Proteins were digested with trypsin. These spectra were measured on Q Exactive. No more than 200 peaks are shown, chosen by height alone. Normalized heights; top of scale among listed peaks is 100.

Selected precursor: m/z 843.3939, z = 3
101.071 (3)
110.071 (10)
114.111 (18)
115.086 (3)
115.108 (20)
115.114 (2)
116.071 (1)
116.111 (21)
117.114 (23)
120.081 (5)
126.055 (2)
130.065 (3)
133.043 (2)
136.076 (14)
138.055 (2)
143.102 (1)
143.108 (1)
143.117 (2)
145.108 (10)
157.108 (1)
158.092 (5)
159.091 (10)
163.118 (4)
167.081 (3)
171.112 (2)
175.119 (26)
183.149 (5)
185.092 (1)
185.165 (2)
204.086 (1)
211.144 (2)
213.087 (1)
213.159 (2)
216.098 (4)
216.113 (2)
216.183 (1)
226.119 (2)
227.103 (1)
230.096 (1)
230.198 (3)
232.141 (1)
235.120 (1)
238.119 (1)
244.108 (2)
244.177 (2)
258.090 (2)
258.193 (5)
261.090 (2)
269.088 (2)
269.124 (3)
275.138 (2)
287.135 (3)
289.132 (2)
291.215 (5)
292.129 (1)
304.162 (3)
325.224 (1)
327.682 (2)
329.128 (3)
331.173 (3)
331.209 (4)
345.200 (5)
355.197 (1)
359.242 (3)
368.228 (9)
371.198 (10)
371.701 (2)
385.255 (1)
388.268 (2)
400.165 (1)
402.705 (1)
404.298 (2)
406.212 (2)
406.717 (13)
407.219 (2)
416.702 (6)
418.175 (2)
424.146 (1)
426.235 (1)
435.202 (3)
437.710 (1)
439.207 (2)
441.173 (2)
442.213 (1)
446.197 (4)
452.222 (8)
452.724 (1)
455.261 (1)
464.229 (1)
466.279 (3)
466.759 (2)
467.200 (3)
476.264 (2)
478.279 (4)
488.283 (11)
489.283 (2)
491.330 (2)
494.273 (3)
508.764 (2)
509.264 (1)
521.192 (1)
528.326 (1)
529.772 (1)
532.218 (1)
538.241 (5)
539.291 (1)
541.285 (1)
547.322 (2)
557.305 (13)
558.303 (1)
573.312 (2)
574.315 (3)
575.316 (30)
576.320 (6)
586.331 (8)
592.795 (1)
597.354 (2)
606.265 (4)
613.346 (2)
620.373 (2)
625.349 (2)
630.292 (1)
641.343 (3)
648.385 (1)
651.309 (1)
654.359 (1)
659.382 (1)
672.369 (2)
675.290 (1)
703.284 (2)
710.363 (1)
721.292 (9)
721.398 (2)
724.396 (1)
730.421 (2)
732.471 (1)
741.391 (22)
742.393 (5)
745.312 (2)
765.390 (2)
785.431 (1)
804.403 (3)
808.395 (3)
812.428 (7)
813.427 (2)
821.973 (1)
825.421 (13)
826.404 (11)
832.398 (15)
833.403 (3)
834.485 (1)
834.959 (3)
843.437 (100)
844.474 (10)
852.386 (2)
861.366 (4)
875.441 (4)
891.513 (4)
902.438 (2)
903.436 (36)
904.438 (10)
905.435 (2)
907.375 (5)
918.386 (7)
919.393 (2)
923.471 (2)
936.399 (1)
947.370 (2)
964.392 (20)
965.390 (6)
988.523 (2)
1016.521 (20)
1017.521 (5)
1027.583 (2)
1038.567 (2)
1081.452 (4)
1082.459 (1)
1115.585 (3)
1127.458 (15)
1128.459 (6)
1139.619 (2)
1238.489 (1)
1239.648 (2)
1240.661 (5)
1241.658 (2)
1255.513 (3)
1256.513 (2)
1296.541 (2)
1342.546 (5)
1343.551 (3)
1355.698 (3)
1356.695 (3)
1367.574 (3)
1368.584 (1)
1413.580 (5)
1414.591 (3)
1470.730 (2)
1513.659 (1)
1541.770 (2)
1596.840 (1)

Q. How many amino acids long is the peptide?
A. A total of 21 residues.

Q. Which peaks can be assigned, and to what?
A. 175.119 -> y1, 304.162 -> y2, 435.202 -> y3, 606.265 -> y5, 721.292 -> y6, 907.375 -> y7, 964.392 -> y8, 1127.458 -> y9, 1255.513 -> y10, 1342.546 -> y11, 1413.580 -> y12, 258.193 -> b1, 359.242 -> b2, 488.283 -> b3, 575.316 -> b4, 672.369 -> b5, 832.398 -> b6, 903.436 -> b7, 1016.521 -> b8, 1115.585 -> b9, 157.108 -> y1-H2O, 158.092 -> y1-NH3, 287.135 -> y2-NH3, 418.175 -> y3-NH3, 532.218 -> y4-NH3, 703.284 -> y6-H2O, 947.370 -> y8-NH3, 1238.489 -> y10-NH3, 557.305 -> b4-H2O, 654.359 -> b5-H2O, 230.198 -> a1, 547.322 -> a4, 804.403 -> a6, 875.441 -> a7, 988.523 -> a8, 143.117 -> internal VA-CO, 167.081 -> internal SP-H2O, 171.112 -> internal VA, 185.092 -> internal SP, 185.165 -> internal LV-CO, 213.159 -> internal LV, 216.098 -> internal SQ, 216.113 -> internal GW-CO, 230.096 -> internal PC[+57.0215]-CO, 244.108 -> internal GW, 258.090 -> internal PC[+57.0215], 261.090 -> internal ME, 292.129 -> internal QY, 329.128 -> internal PC[+57.0215]A, 442.213 -> internal PC[+57.0215]AL, 101.071 -> immonium Q, 133.043 -> immonium C(cam), 136.076 -> immonium Y, 159.091 -> immonium W, 145.108 -> tag ion, 114.111 -> reporter, 115.108 -> reporter, 115.114 -> reporter, 116.111 -> reporter, 117.114 -> reporter, 489.283 -> b3 isotope, 558.303 -> b4-H2O isotope, 576.320 -> b4 isotope, 833.403 -> b6 isotope, 904.438 -> b7 isotope, 905.435 -> b7 2nd isotope, 965.390 -> y8 isotope, 1017.521 -> b8 isotope, 1128.459 -> y9 isotope, 1256.513 -> y10 isotope, 1343.551 -> y11 isotope, 1414.591 -> y12 isotope

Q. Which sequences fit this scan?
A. [+144.1021]-LTESPC[+57.0215]ALVASQYGWS[+27.9949]GNMER - 0.90

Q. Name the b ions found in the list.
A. b1, b2, b3, b4, b5, b6, b7, b8 and b9.

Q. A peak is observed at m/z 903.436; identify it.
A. Peak at m/z 903.436, assigned b7: the first 7 residues (LTESPCA), charge 1+.